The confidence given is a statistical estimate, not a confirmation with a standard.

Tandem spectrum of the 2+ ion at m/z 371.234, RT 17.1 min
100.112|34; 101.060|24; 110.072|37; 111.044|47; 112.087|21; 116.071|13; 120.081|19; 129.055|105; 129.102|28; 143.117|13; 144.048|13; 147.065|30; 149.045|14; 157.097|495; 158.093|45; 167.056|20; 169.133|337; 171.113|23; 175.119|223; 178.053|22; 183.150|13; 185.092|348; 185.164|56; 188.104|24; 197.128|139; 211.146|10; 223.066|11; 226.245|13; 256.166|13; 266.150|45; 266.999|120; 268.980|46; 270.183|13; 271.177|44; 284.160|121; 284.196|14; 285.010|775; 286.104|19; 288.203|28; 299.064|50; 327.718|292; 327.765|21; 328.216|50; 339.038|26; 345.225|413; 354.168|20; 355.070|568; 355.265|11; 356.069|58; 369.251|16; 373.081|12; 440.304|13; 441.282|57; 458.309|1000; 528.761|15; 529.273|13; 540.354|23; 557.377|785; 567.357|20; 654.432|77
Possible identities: {"SPVLGLR": "99%"}
Formula: C33H60N10O9 | Specificity: one end was not made by the enzyme
Ions assigned: [(112.087, "imm R-NH3"), (143.117, "internal-LG-CO"), (157.097, "a2"), (158.093, "y1-NH3"), (169.133, "internal-PV-CO"), (171.113, "internal-LG"), (175.119, "y1"), (185.092, "b2"), (197.128, "internal-PV"), (256.166, "a3"), (266.150, "b3-H2O"), (270.183, "internal-VLG"), (271.177, "y2-NH3"), (284.160, "b3"), (284.196, "internal-LGL"), (288.203, "y2"), (327.718, "y6^2"), (345.225, "y3"), (441.282, "y4-NH3"), (458.309, "y4"), (540.354, "y5-NH3"), (557.377, "y5"), (654.432, "y6")]

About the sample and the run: Proteins were digested with trypsin. What were the spectra measured on? Orbitrap Exploris 480.